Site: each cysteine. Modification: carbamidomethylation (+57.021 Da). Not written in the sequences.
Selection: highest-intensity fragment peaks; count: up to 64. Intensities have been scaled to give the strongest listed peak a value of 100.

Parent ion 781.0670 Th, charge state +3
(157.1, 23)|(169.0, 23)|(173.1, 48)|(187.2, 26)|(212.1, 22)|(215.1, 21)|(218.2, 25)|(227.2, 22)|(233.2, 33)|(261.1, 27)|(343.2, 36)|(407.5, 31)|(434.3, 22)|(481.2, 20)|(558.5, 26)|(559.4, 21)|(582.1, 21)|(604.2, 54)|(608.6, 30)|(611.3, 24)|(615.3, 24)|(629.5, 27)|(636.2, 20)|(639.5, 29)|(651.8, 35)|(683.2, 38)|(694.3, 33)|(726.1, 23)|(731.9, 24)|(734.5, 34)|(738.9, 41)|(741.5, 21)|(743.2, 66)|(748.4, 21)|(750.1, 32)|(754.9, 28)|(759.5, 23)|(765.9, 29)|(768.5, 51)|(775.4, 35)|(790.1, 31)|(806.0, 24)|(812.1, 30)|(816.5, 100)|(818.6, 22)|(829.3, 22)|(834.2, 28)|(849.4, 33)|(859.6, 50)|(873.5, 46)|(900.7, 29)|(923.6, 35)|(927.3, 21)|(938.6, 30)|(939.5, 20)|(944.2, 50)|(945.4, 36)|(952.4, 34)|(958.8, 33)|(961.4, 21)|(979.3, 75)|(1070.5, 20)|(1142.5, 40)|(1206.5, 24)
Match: unknown
Precursor neutral mass: 2340.179 Da

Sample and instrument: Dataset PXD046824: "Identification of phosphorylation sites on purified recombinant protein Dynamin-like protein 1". Organism(s): Homo sapiens. The study asks whether the mitochondrial fission GTPase Drp1 is phosphorylated at S579 by ERK2 kinase. Purified recombinant wild-type Drp1 or an S600D phosphomimetic mutant was phosphorylated in vitro by ERK2 and analysed by mass spectrometry to identify phosphorylation sites. Recorded for this sample: material: purified recombinant Drp1 protein; extract: in-gel trypsin digest. These spectra were measured on Orbitrap Fusion. Fragments were measured at unit resolution, so match them within 0.5 m/z.